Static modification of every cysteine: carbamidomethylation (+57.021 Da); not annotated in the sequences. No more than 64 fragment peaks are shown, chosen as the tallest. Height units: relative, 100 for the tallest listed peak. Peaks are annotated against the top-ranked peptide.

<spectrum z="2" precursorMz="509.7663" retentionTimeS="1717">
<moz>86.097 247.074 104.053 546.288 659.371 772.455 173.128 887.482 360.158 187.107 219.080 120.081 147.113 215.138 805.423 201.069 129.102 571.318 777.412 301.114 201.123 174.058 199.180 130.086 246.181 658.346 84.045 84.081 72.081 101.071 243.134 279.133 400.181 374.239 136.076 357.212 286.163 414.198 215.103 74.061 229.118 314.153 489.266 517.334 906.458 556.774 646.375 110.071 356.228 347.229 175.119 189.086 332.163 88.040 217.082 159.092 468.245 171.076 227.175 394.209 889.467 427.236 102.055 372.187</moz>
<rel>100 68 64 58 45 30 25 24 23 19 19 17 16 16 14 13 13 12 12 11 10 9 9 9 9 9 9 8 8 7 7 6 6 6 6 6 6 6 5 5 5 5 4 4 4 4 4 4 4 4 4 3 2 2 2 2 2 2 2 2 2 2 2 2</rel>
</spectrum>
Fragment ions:
- 147.113: y1 +K
- 246.181: y2 +V
- 374.239: y3 +Q
- 489.266: y4 +D
- 546.288: y5 +G
- 659.371: y6 +L
- 772.455: y7 +L
- 887.482: y8 +D
- 247.074: b2 +MD
- 360.158: b3 +L
- 129.102: y1-18
- 130.086: y1-17
- 356.228: y3-18
- 357.212: y3-17
- 219.080: a2
- 332.163: a3
- 199.180: internal LL-28
- 201.123: internal DL-28
- 227.175: internal LL
- 229.118: internal DL
- 301.114: internal GDQ
- 400.181: internal GDQV
- 414.198: internal LGDQ
- 72.081: imm. V
- 84.045: imm. Q-17
- 84.081: imm. K-17
- 86.097: imm. L/I
- 88.040: imm. D
- 101.071: imm. Q
- 104.053: imm. M
Best match: MDLLGDQVK
Assignment confidence: confident, 99%
PTMs: none; Elemental formula: C43H75N11O15S; Precursor mass error: +1.5 ppm; Share of listed intensity explained: 72%; Cleavages seen: 8 of 8; Organism: Homo sapiens; Precursor neutral mass: 1017.518 Da; Residues whose order the peaks leave open: none

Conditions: The analysed material came from Homo sapiens. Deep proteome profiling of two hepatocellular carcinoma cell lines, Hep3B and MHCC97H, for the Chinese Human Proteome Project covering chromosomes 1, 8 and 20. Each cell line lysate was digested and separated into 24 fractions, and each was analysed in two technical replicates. Fragmented using HCD.